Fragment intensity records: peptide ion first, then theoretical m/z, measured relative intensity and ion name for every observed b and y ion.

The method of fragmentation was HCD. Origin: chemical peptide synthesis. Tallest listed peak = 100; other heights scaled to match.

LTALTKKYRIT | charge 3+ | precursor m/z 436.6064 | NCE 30
#1 1022.636 : 2 = y8
#2 909.552 : 10 = y7
#3 808.504 : 10 = y6
#4 680.409 : 21 = y5
#5 597.864 : 100 = y10 2+
#6 552.314 : 18 = y4
#7 547.340 : 68 = y9 2+
#8 538.335 : 9 = b9 2+
#9 511.821 : 19 = y8 2+
#10 455.279 : 19 = y7 2+
#11 404.756 : 6 = y6 2+
#12 389.251 : 3 = y3
#13 340.708 : 1 = y5 2+
#14 286.176 : 5 = b3
#15 215.139 : 12 = b2
#16 120.066 : 5 = y1

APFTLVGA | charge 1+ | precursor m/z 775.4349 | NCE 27
#1 704.398 : 3 = y7
#2 686.387 : 19 = b7
#3 629.366 : 100 = b6
#4 530.297 : 57 = b5
#5 460.277 : 5 = y5
#6 417.213 : 16 = b4
#7 359.229 : 2 = y4
#8 316.166 : 4 = b3
#9 246.145 : 4 = y3
#10 169.097 : 4 = b2

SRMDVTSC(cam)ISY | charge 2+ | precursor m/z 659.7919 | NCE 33
#1 1137.503 : 14 = b10
#2 1050.471 : 36 = b9
#3 937.387 : 100 = b8
#4 777.356 : 26 = b7
#5 690.324 : 26 = b6
#6 589.276 : 31 = b5
#7 569.255 : 8 = b10 2+
#8 490.208 : 25 = b4
#9 469.197 : 2 = b8 2+
#10 389.182 : 2 = b7 2+
#11 382.197 : 2 = y3
#12 375.181 : 1 = b3
#13 345.666 : 19 = b6 2+
#14 269.113 : 82 = y2
#15 244.140 : 3 = b2
#16 182.081 : 77 = y1

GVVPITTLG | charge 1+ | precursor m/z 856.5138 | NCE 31
#1 781.482 : 6 = b8
#2 700.424 : 7 = y7
#3 668.398 : 11 = b7
#4 601.356 : 100 = y6
#5 567.350 : 9 = b6
#6 466.302 : 7 = b5
#7 391.219 : 24 = y4
#8 353.218 : 38 = b4
#9 290.171 : 5 = y3
#10 256.166 : 27 = b3
#11 189.123 : 21 = y2
#12 157.097 : 6 = b2

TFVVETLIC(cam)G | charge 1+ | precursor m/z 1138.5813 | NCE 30
#1 790.435 : 20 = b7
#2 677.350 : 33 = b6
#3 576.303 : 21 = b5
#4 447.260 : 33 = b4
#5 349.154 : 18 = y3
#6 348.192 : 100 = b3
#7 249.123 : 64 = b2
#8 236.070 : 48 = y2

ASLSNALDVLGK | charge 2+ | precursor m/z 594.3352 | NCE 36
#1 1116.626 : 2 = y11
#2 1029.594 : 9 = y10
#3 916.510 : 100 = y9
#4 829.478 : 63 = y8
#5 715.435 : 62 = y7
#6 644.398 : 66 = y6
#7 544.273 : 2 = b6
#8 531.314 : 55 = y5
#9 473.235 : 4 = b5
#10 416.287 : 49 = y4
#11 359.193 : 10 = b4
#12 317.218 : 89 = y3
#13 272.160 : 8 = b3
#14 204.134 : 89 = y2
#15 159.076 : 42 = b2
#16 147.113 : 22 = y1

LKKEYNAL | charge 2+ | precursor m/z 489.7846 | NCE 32
#1 865.478 : 65 = y7
#2 847.467 : 42 = b7
#3 776.430 : 31 = b6
#4 737.383 : 94 = y6
#5 662.387 : 36 = b5
#6 499.324 : 21 = b4
#7 480.245 : 5 = y4
#8 433.243 : 31 = y7 2+
#9 424.237 : 38 = b7 2+
#10 388.719 : 13 = b6 2+
#11 370.281 : 3 = b3
#12 331.697 : 3 = b5 2+
#13 317.182 : 5 = y3
#14 242.186 : 24 = b2
#15 203.139 : 60 = y2
#16 132.102 : 100 = y1

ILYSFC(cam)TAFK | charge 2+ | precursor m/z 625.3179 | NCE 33
#1 1136.544 : 17 = y9
#2 1023.460 : 100 = y8
#3 860.397 : 55 = y7
#4 773.365 : 24 = y6
#5 626.297 : 17 = y5
#6 512.234 : 2 = y8 2+
#7 466.266 : 13 = y4
#8 390.239 : 2 = b3
#9 365.218 : 9 = y3
#10 294.181 : 10 = y2
#11 227.175 : 50 = b2
#12 147.113 : 7 = y1

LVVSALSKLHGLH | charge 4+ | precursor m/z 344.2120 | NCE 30
#1 904.536 : 10 = y8
#2 791.452 : 38 = y7
#3 704.420 : 13 = y6
#4 581.341 : 3 = y11 2+
#5 576.325 : 37 = y5
#6 531.806 : 38 = y10 2+
#7 488.290 : 18 = y9 2+
#8 463.241 : 41 = y4
#9 452.772 : 35 = y8 2+
#10 396.230 : 40 = y7 2+
#11 352.714 : 12 = y6 2+
#12 326.182 : 41 = y3
#13 312.228 : 3 = b3
#14 302.184 : 2 = y8 3+
#15 288.666 : 3 = y5 2+
#16 269.161 : 11 = y2
#17 232.124 : 3 = y4 2+
#18 213.160 : 60 = b2
#19 156.077 : 100 = y1